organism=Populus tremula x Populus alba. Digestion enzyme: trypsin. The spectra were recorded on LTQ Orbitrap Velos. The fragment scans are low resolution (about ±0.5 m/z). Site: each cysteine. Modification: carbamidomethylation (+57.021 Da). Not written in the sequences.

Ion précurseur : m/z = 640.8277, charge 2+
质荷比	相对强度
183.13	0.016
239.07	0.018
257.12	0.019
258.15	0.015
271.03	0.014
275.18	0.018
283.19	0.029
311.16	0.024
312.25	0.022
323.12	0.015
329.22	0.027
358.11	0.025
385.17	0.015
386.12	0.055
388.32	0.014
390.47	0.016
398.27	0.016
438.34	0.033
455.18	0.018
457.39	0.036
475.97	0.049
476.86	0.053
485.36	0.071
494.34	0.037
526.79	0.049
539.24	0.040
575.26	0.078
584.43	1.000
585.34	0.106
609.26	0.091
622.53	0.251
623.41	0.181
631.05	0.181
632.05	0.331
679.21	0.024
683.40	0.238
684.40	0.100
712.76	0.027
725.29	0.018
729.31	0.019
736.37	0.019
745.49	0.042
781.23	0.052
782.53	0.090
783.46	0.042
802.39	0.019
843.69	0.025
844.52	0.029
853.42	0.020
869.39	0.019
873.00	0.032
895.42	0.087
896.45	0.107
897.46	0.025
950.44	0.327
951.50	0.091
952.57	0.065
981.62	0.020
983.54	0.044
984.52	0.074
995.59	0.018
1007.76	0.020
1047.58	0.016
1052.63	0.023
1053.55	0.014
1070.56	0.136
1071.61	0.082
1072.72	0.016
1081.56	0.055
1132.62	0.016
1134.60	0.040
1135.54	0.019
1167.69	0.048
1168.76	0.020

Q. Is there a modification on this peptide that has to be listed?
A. Modifications to report: none.

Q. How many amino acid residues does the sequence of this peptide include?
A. It has 12 residues.

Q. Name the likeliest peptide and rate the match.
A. IPSSNVSSAYQK
Assignment confidence: 0.99
Could also be: n/a

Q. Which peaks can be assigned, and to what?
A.
- y3, 438.34
- y6, 683.40
- y7, 782.53
- y8, 896.45
- y9, 983.54
- y10, 1070.56
- y11, 1167.69
- y11^2, 584.43
- b11, 1134.60
- y10-H2O, 1052.63
- parent-H2O^2, 632.05
- y6+i, 684.40
- y7+i, 783.46
- y8+i, 897.46
- y10+i, 1071.61
- b11+i, 1135.54
- y11+i, 1168.76

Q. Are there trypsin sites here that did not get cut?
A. The peptide contains none.

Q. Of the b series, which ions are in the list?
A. b11.